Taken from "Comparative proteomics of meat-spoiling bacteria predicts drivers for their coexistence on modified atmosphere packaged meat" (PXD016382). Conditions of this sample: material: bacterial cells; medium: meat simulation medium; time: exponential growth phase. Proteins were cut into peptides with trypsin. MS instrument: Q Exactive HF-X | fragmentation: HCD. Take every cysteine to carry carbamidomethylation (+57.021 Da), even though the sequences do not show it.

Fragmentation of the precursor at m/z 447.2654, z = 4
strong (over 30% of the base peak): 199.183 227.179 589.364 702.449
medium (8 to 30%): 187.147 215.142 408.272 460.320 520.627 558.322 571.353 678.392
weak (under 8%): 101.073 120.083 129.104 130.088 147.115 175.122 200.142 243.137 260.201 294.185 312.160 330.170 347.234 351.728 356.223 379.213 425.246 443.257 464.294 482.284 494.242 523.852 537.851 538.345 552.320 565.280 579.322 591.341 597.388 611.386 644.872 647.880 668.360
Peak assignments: 120.083 imm F, 175.122 y1, 199.183 a2, 227.179 b2, 379.213 y3, 482.284 y12+++, 494.242 y4, 520.627 y13+++, 537.851 b9++, 558.322 y14+++, 565.280 y5, 611.386 b10++, 644.872 y11++
Matches:
  LIDRPIRPLFADGFR - 99%
Chemical formula: C83H132N24O20
Intensity explained: 39%
Protein match: Polyribonucleotide nucleotidyltransferase (pnp, A0A1D2KHP7)
Position in protein: 93-107
Measured neutral mass: 1785.032 Da